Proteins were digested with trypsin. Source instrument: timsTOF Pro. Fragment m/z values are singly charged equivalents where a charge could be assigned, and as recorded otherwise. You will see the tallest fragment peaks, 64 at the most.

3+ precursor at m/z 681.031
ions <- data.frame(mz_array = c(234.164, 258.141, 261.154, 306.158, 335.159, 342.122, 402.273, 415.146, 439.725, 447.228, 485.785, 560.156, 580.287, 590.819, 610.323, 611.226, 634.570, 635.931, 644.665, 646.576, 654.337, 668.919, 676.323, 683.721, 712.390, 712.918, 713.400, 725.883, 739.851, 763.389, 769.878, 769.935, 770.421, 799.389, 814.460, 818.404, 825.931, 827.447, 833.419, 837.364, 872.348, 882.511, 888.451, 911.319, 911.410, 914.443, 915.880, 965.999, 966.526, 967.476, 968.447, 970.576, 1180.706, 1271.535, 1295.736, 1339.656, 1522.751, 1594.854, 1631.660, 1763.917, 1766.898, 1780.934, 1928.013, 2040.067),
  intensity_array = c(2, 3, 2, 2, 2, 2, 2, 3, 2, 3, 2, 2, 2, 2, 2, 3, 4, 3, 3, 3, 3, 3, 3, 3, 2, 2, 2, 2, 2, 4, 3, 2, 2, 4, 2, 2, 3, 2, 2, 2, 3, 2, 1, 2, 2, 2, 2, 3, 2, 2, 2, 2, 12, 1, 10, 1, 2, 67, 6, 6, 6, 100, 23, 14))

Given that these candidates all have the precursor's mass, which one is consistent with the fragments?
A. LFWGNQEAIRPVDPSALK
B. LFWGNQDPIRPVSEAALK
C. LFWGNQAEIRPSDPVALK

B, i.e. LFWGNQDPIRPVSEAALK.

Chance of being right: 99%
Annotated peaks: {"402.273": "y4", "485.785": "y9^2+", "654.337": "b11-NH3^2+", "712.390": "b12^2+", "814.460": "y8", "970.576": "y9", "1180.706": "y11", "1295.736": "y12", "1594.854": "y15", "1763.917": "b16-H2O", "1780.934": "y16", "1928.013": "y17"}